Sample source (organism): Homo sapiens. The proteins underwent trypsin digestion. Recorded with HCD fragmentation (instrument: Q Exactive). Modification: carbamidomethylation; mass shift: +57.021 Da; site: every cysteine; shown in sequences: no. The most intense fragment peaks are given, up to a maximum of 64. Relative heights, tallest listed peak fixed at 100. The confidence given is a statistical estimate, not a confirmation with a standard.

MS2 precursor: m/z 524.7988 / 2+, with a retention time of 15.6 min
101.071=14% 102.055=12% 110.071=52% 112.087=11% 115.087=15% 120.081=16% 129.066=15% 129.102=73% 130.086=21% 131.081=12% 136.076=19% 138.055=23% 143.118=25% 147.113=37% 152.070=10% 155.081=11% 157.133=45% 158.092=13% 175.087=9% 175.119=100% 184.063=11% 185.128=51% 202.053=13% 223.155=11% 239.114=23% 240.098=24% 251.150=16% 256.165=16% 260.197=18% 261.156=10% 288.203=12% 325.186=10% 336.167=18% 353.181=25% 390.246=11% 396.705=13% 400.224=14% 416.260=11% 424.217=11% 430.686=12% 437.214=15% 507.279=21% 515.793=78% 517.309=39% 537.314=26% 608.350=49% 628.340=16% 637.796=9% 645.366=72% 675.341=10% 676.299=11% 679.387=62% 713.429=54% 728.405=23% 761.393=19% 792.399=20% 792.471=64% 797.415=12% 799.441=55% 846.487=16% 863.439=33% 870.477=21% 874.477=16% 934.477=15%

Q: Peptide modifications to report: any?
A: No, nothing to report.

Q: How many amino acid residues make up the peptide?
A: 9 residues long.

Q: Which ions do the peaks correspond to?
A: y1 +R 175.119; y3 +SK 390.246; y4 +F 537.314; y5 +A 608.350; y6 +A 679.387; y7 +L 792.471; b8 874.477; y1-NH3 158.092; b2-H2O 239.114; b2-NH3 240.098; b3-NH3 353.181; b4-NH3 424.217; a1 101.071; a8 846.487; precursor-H2O++ 515.793; int LAA 256.165; R-NH3 immonium 112.087; F immonium 120.081

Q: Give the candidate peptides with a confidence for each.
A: QQLAAFSKR
Probability correct: 99%

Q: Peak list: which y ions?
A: y1, y3, y4, y5, y6 and y7.

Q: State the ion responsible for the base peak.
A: The peak at m/z 175.119 comes from y1, that is, the last residue (R), charge 1+.

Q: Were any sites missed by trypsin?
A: The count is 1, after K8.